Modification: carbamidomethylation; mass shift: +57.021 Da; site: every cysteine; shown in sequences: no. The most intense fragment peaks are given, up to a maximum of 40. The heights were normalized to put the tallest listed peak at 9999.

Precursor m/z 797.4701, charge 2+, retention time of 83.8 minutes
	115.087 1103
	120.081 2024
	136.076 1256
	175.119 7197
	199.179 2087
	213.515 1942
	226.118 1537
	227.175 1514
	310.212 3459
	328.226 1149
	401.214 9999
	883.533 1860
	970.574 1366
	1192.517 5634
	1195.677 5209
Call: LLTAPQSPVTQGLLR
Conf.: 90%
Alternatives: none
Modifications: none
Molecular formula: C71H124N20O21
Monoisotopic mass: 1592.9250 Da
Precursor error: +0.4 ppm
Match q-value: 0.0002
Neutral mass: 1592.926 Da
Identified fragments: 175.119 is y1, 1195.677 is y11, 310.212 is b3-H2O, 199.179 is a2, 883.533 is y8, 226.118 is internal PQ, 227.175 is b2, 970.574 is y9, 328.226 is b3

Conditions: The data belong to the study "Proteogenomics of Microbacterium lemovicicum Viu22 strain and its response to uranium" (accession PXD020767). The sample was prepared from Microbacterium sp. LEw-1055. The protease here was trypsin. Data acquired on Q Exactive HF.